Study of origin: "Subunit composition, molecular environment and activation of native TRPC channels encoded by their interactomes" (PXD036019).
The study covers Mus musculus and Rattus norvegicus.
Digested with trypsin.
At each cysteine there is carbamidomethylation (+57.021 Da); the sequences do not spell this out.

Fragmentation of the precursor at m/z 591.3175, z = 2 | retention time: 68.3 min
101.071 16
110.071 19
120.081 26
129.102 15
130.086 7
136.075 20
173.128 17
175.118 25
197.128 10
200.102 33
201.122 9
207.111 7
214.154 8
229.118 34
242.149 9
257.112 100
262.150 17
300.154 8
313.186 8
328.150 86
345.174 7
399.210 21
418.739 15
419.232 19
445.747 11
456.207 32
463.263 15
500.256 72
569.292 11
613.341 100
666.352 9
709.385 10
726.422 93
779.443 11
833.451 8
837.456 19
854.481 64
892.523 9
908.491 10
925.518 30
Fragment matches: 613.341 y5; 257.112 b2; 726.422 y6; 328.150 b3; 500.256 y4; 854.481 y7; 229.118 a2; 200.102 int. AQ; 456.207 b4; 925.518 y8; 175.118 y1; 399.210 y3; 419.232 y7-NH3(2+); 110.071 immonium H; 837.456 y7-NH3; 262.150 y2; 101.071 immonium Q; 418.739 y7-H2O(2+); 463.263 y8(2+); 569.292 b5; 908.491 y8-NH3; 242.149 int. QL; 214.154 int. QL-CO; 300.154 a3; 313.186 int. IAQ
Shortlist:
1. [+27.9949]-DIAQLLTHSR, 90%
Modifications: formylation on the N-terminus
Elemental formula: C50H84N16O17
Error: +0.3 ppm
Matched intensity: 83%
Observed mass: 1180.620 Da